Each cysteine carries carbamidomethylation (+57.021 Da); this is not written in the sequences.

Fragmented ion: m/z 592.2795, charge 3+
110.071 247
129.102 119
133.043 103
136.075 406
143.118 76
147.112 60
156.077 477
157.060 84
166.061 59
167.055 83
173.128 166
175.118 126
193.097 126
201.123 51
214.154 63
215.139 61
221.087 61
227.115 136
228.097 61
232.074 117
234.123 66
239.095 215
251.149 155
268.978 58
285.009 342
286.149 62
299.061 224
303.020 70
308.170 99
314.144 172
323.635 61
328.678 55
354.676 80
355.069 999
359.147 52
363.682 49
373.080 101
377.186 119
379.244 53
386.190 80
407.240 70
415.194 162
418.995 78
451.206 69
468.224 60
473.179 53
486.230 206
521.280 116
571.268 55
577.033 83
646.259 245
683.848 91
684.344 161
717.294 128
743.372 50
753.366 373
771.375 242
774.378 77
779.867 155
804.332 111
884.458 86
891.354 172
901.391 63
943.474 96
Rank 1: IHGVNYSISSACATSAH (0.99)
Modifications: only the fixed ones | Formula: C74H115N23O26S | Calculated monoisotopic mass: 1773.8104 Da | Precursor mass error: +3.5 ppm | Backbone bonds with an ion: 15 of 16 | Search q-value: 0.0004 | Termini: one end was not made by the enzyme | Residues the ladder does not order: I1-H2
Peak annotations:
110.071 247 imm. H
129.102 119 ?
133.043 103 imm. C(cam)
136.075 406 imm. Y
143.118 76 ?
147.112 60 ?
156.077 477 y1
157.060 84 ?
166.061 59 ?
167.055 83 ?
173.128 166 SI-CO internal
175.118 126 ?
193.097 126 ?
201.123 51 SI internal
214.154 63 ?
215.139 61 ?
221.087 61 ?
227.115 136 y2
228.097 61 ?
232.074 117 AC internal
234.123 66 ?
239.095 215 ?
251.149 155 b2
268.978 58 ?
285.009 342 ?
286.149 62 ?
299.061 224 ?
303.020 70 ?
308.170 99 b3
314.144 172 y3
323.635 61 y6^2+
328.678 55 ?
354.676 80 ?
355.069 999 ?
359.147 52 y7^2+
363.682 49 ?
373.080 101 ?
377.186 119 b7-H2O^2+
379.244 53 a4
386.190 80 b7^2+
407.240 70 b4
415.194 162 y4
418.995 78 ?
451.206 69 ?
468.224 60 y5-H2O
473.179 53 ?
486.230 206 y5
521.280 116 b5
571.268 55 ?
577.033 83 ?
646.259 245 y6
683.848 91 ?
684.344 161 b6
717.294 128 y7
743.372 50 ?
753.366 373 b7-H2O
771.375 242 b7
774.378 77 ?
779.867 155 ?
804.332 111 y8
884.458 86 b8
891.354 172 y9
901.391 63 ?
943.474 96 ?

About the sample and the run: Enzyme: trypsin. Measured on Q Exactive (HCD).